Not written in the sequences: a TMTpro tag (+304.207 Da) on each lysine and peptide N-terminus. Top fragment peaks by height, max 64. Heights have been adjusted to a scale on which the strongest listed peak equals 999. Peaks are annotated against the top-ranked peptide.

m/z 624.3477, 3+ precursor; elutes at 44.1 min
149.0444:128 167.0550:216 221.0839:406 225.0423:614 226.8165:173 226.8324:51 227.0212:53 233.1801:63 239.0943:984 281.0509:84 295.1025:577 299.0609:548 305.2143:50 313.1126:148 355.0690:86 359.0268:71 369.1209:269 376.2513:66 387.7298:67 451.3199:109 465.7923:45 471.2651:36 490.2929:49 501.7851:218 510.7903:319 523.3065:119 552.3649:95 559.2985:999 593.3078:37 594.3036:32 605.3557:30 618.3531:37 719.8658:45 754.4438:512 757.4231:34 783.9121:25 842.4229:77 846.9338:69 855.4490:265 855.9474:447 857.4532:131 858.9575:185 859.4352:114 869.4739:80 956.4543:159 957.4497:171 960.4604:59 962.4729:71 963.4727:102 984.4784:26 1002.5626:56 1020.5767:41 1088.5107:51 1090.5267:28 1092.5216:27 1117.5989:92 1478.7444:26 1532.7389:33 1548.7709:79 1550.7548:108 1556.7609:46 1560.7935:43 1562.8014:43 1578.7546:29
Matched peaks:
whole tag 305.21
b1 376.25
b4 2+ 387.73
y1 451.32
b2 490.29
b6 2+ 501.79
y2 552.36
b7 2+ 559.30
b3 618.35
y4 754.44
b4-NH3 757.42
y5 869.47
b6 1002.56
b7 1117.60
y10-NH3 1478.74
Rank 1: ANQRLDN[+0.9840]MATK - 99%
Modified residues: deamidation on N7
Molecular formula: C66[13C]14H137N19[15N]4O25S
Monoisotopic mass: 1870.0228 Da
Error: -0.8 ppm
Matched intensity: 25%
Order not shown by the fragments: L5-D6, M8-A9

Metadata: Digestion enzyme: trypsin. Note that the instrument was Orbitrap Fusion Lumos.